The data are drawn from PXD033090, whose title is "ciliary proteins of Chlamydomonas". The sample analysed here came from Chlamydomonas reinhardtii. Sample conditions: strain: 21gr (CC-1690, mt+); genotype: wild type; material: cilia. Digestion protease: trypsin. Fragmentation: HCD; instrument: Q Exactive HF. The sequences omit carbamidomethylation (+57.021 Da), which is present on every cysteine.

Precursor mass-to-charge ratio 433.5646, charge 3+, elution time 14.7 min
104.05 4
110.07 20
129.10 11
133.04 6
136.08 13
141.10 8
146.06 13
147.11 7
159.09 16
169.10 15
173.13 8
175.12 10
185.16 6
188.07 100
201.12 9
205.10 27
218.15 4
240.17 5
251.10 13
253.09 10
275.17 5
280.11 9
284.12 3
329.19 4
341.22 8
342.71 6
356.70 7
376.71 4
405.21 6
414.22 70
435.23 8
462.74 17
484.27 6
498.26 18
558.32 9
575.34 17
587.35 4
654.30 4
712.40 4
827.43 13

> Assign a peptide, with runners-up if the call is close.
RPIAHHDPAVW (99%)

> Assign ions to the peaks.
110.07 [imm H]; 141.10 [internal PA-CO]; 159.09 [imm W]; 169.10 [internal PA]; 175.12 [b3-H2O^2]; 205.10 [y1]; 253.09 [internal HD]; 284.12 [internal DPA]; 356.70 [b6^2]; 405.21 [b7-H2O^2]; 414.22 [b7^2]; 462.74 [b8^2]; 498.26 [b9^2]; 575.34 [b5]; 712.40 [b6]; 827.43 [b7]

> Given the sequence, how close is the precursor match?
The m/z should be 433.5633 in theory, so the error is +3.1 ppm.

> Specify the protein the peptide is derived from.
Flagellar associated protein (CHLRE_14g614850v5, A0A2K3CXH6), residues 1727 to 1737.

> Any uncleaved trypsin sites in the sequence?
Missed sites: 0.